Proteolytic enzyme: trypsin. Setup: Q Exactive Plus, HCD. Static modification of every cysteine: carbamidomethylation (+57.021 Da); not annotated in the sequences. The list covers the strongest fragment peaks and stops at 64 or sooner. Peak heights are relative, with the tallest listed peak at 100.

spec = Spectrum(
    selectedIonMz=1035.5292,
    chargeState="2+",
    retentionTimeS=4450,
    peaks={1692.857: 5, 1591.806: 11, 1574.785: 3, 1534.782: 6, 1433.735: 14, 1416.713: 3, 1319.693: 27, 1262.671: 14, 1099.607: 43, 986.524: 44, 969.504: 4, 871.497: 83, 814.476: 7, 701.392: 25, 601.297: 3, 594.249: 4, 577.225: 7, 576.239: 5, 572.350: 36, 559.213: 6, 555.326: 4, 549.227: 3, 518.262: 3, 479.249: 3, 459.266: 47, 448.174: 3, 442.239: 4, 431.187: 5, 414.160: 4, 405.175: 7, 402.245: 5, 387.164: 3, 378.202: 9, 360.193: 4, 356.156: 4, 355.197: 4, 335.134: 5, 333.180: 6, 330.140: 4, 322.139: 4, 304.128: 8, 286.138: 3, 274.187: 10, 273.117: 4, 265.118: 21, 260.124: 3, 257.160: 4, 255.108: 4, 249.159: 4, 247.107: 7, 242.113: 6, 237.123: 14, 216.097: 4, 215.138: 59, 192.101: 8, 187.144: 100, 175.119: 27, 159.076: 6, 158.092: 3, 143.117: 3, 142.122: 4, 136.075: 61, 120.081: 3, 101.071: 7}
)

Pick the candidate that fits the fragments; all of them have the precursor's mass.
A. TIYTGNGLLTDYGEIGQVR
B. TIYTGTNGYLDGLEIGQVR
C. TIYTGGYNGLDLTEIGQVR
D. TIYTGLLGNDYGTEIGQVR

B - TIYTGTNGYLDGLEIGQVR.

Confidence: 0.99
Peak labels: imm. Q = 101.07, imm. Y = 136.08, y1-NH3 = 158.09, internal-TG = 159.08, y1 = 175.12, a2 = 187.14, b2 = 215.14, internal-TN = 216.10, internal-YT-CO = 237.12, internal-TGT-H2O = 242.11, internal-YT-H2O = 247.11, internal-GTN-H2O = 255.11, y2-NH3 = 257.16, internal-TGT = 260.12, internal-YT = 265.12, internal-GTN = 273.12, y2 = 274.19, internal-LDG = 286.14, internal-YTG-H2O = 304.13, internal-YTG = 322.14, internal-GTNG = 330.14, internal-NGY = 335.13, b3-H2O = 360.19, b3 = 378.20, y3 = 402.25, y4-NH3 = 442.24, y4 = 459.27, b4 = 479.25, b5-H2O = 518.26, y5-NH3 = 555.33, y5 = 572.35, y6 = 701.39, y7 = 814.48, y8 = 871.50, y9-NH3 = 969.50, y9 = 986.52, y10 = 1099.61, y11 = 1262.67, y12 = 1319.69, y13-NH3 = 1416.71, y13 = 1433.74, y14 = 1534.78, y15-NH3 = 1574.79, y15 = 1591.81, y16 = 1692.86